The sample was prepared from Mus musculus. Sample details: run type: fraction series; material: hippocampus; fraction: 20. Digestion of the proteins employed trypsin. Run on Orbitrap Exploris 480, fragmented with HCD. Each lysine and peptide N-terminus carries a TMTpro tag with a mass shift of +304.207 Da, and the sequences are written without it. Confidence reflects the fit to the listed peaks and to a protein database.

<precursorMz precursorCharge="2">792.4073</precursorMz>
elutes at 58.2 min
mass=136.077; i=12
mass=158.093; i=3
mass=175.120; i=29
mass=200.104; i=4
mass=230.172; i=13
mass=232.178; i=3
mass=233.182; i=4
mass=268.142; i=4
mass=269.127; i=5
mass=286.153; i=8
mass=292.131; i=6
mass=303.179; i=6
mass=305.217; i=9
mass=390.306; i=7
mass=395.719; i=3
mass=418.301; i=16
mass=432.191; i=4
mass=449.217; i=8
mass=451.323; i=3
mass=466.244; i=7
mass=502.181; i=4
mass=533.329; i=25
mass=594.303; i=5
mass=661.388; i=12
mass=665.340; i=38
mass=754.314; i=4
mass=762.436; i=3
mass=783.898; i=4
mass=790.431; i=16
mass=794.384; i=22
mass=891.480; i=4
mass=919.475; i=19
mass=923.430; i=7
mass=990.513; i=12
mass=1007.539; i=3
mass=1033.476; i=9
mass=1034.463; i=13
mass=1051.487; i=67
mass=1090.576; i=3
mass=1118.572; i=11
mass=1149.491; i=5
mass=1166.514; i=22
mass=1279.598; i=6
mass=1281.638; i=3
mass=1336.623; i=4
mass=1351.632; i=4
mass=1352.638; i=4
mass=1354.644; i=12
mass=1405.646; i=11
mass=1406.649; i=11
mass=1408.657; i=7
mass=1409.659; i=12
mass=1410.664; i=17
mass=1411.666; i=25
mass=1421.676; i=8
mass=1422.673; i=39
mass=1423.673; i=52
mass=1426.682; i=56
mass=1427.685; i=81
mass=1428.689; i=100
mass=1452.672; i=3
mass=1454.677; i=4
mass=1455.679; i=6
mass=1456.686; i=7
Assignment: LDQEEAQYQR - almost certain
Modifications: only the fixed ones
Share of listed intensity explained: 45%
Protein match: Beclin-1 (Becn1, O88597)
Location: 220-229
Organism: Mus musculus
Ions assigned:
175.120	y1+
303.179	y2+
466.244	y3+
594.303	y4+
665.340	y5+
794.384	y6+
923.430	y7+
1051.487	y8+
1166.514	y9+
418.301	b1+
533.329	b2+
661.388	b3+
790.431	b4+
919.475	b5+
990.513	b6+
1118.572	b7+
1281.638	b8+
158.093	y1-NH3+
286.153	y2-NH3+
449.217	y3-NH3+
1033.476	y8-H2O+
1034.463	y8-NH3+
1149.491	y9-NH3+
390.306	a1+
762.436	a4+
891.480	a5+
1090.576	a7+
783.898	prec-NH3++
200.104	internal-AQ
292.131	internal-QY
502.181	internal-DQEE
136.077	immonium Y
305.217	cleaved tag